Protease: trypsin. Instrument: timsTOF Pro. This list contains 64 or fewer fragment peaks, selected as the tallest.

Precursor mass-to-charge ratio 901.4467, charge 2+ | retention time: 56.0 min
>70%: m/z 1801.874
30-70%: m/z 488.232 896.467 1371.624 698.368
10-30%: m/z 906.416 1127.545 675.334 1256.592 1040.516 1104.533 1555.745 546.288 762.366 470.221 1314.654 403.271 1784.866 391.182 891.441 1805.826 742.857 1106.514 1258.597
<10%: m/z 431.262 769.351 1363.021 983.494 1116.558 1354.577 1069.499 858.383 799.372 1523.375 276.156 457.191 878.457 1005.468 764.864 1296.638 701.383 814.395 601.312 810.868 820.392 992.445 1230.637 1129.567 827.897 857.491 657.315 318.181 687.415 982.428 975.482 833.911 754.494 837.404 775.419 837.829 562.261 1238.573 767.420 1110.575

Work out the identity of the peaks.
y2+ = 276.156 | y3+ = 391.182 | y4+ = 488.232 | y5+ = 601.312 | y6+ = 698.368 | y8+ = 896.467 | y9+ = 983.494 | y10+ = 1040.516 | y11+ = 1127.545 | y12+ = 1256.592 | y13+ = 1371.624 | y14++ = 742.857 | y15+ = 1555.745 | y16++ = 827.897 | b3+ = 318.181 | b4+ = 431.262 | b5+ = 546.288 | b6+ = 675.334 | b7+ = 762.366 | b9+ = 906.416 | b11+ = 1104.533 | b13+ = 1314.654 | y4-H2O+ = 470.221 | y8-H2O+ = 878.457 | y12-H2O+ = 1238.573 | y13-NH3+ = 1354.577 | b6-H2O+ = 657.315 | b13-H2O+ = 1296.638 | a4+ = 403.271 | parent+ = 1801.874

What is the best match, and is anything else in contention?
FVAIDESGSPTPIPDEK
ID confidence: 99%

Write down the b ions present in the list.
b3, b4, b5, b6, b7, b9, b11 and b13.